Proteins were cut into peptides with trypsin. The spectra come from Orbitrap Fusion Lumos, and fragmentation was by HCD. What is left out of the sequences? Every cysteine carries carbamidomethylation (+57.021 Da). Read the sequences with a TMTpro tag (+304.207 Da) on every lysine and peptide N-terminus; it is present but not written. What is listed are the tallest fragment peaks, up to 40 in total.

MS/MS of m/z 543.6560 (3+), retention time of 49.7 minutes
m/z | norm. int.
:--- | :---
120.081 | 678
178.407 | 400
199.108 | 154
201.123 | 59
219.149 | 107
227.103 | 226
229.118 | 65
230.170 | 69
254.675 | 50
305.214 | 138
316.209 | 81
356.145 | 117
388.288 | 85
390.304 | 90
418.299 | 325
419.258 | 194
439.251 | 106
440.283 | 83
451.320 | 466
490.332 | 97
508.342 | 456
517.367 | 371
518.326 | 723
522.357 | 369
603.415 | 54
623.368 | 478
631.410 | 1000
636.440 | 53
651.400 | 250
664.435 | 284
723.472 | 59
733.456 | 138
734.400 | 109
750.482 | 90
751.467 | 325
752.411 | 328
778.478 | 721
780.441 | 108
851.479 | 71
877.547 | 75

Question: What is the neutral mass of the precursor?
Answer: The m/z less the proton mass (1.00728), all multiplied by 3, is 1627.946 Da.

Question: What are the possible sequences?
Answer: NVLFVEDGK (prob. 0.99)

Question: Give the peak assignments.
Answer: {"120.081": "immonium F", "201.123": "internal-VE-CO", "229.118": "internal-VE", "254.675": "y2++", "305.214": "whole tag", "419.258": "b1", "451.320": "y1", "490.332": "a2", "508.342": "y2", "518.326": "b2", "603.415": "a3", "623.368": "y3", "631.410": "b3", "734.400": "y4-H2O", "750.482": "a4", "752.411": "y4", "778.478": "b4", "851.479": "y5", "877.547": "b5"}

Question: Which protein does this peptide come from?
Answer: AP-2 complex subunit beta (AP2B1, P63010), residues 823 to 831.